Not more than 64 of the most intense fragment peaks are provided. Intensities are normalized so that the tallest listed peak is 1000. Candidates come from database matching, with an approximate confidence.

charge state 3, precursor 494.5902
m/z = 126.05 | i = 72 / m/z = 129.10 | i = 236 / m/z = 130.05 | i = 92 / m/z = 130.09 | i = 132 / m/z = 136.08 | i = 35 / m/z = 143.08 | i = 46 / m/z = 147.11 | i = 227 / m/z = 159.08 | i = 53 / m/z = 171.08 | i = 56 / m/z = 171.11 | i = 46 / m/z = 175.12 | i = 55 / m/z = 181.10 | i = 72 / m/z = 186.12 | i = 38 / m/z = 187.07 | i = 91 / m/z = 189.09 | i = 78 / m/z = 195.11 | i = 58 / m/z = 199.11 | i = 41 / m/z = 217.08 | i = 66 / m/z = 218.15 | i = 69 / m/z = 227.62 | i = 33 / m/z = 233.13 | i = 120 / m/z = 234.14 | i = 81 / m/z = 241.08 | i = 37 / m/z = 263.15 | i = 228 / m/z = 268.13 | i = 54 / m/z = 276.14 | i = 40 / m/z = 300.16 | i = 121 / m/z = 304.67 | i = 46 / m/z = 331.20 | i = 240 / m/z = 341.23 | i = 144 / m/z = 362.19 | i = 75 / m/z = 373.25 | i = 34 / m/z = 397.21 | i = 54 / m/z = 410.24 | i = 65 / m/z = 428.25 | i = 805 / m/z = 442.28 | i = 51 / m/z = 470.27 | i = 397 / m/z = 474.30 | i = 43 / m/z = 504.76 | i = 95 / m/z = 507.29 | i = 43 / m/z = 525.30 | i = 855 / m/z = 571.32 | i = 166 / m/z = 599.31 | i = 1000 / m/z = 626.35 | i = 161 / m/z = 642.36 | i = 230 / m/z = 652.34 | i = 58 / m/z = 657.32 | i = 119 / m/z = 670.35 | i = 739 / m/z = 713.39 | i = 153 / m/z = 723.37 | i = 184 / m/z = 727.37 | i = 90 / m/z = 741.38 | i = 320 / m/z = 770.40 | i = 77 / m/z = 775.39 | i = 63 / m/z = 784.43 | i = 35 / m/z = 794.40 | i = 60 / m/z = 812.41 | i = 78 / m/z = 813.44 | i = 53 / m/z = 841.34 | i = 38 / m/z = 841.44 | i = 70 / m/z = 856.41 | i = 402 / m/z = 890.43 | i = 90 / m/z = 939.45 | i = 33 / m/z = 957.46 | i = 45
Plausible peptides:
- RALEEAADTPPPSK | firm, 99%
Modifications: none; Elemental formula: C63H104N18O23; Backbone bonds with an ion: 11 of 13; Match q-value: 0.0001
Peak assignments:
ion	m/z
y1	147.11
y2	234.14
y3	331.20
y4	428.25
y5	525.30
y5++	263.15
y6	626.35
y8	812.41
b3	341.23
b4	470.27
b5	599.31
b6	670.35
b7	741.38
b8	856.41
b9	957.46
y1-H2O	129.10
y1-NH3	130.09
y4-H2O	410.24
y5-H2O	507.29
y6-H2O++	304.67
y8-H2O	794.40
b6-H2O	652.34
b9-H2O	939.45
a4	442.28
a5	571.32
a6	642.36
a7	713.39
internal-AA	143.08
internal-AD-CO	159.08
internal-TP-CO	171.11
internal-TP-H2O	181.10
internal-AD	187.07
internal-DT-CO	189.09
internal-PP	195.11
internal-TP	199.11
internal-DT	217.08

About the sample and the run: The origin of the sample is Marchantia polymorpha. Enzyme: trypsin. Instrument = Orbitrap Exploris 480; fragmentation = HCD.